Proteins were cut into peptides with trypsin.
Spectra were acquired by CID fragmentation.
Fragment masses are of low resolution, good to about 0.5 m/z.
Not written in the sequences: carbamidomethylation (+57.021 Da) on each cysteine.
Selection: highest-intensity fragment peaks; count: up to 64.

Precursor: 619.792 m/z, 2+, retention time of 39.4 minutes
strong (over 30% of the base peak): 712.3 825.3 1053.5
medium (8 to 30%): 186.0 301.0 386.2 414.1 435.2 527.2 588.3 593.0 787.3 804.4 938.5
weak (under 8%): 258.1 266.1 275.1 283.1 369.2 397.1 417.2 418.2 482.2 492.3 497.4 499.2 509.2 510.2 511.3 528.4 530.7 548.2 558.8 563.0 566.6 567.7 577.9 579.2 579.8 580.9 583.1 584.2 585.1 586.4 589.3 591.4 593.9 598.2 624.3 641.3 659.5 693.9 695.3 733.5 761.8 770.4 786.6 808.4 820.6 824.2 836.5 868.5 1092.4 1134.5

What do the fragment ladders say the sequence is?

Neutral precursor mass: 1237.569 Da, from m/z 619.792 at charge 2+.

y ladder (C-terminus first), start = water + proton (19.018):
y2 275.1: +256.1 = perhaps K/Q + K/Q
y3 435.2: +160.1 = C(+57.02)
y4 598.2: +163.0 = Y
y5 712.3: +114.1 = N
y6 825.3: +113.0 = L/I
y7 938.5: +113.2 = L/I
y8 1053.5: +115.0 = D
From the final y ion to the whole peptide (MH+): 185.1 = maybe A + N, or G + K/Q; order not shown

Reading from the N-terminal end, the b series starts at a proton (1.007):
b2 186.0: +185.0 = maybe A + N, or G + K/Q; order not shown
b3 301.0: +115.0 = D
b4 414.1: +113.1 = L/I
b5 527.2: +113.1 = L/I
b6 641.3: +114.1 = N
b7 804.4: +163.1 = Y
b9 1092.4: +288.0 = maybe C(+57.02) + K/Q; order not shown
What is left from the last b ion to MH+ less water: 128.2 = K/Q

From b 1092.4, y 275.1 and the neutral mass: 127.9 = K/Q

Sequence with mass gaps: {185.0}DLLNYC(K/Q)(K/Q). Each L may be isoleucine.

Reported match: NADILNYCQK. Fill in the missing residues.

- NA: calculated 185.080, observed 185.0
The whole peptide comes to 1237.576 Da, against 1237.569 measured.

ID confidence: secure
What each peak is:
b2 186.0
y2-NH3 258.1
y2 275.1
b3-H2O 283.1
b3 301.0
a4 386.2
b4-NH3 397.1
b4 414.1
y3-H2O 417.2
y3-NH3 418.2
y3 435.2
a5 499.2
b5-H2O 509.2
b5-NH3 510.2
b5-NH3 iso1 511.3
b5 527.2
b5 iso1 528.4
y4 598.2
b6-NH3 624.3
b6 641.3
y5-NH3 695.3
y5 712.3
b7-NH3 787.3
b7 804.4
y6-NH3 808.4
y6 825.3
y7 938.5
y8 1053.5
b9 1092.4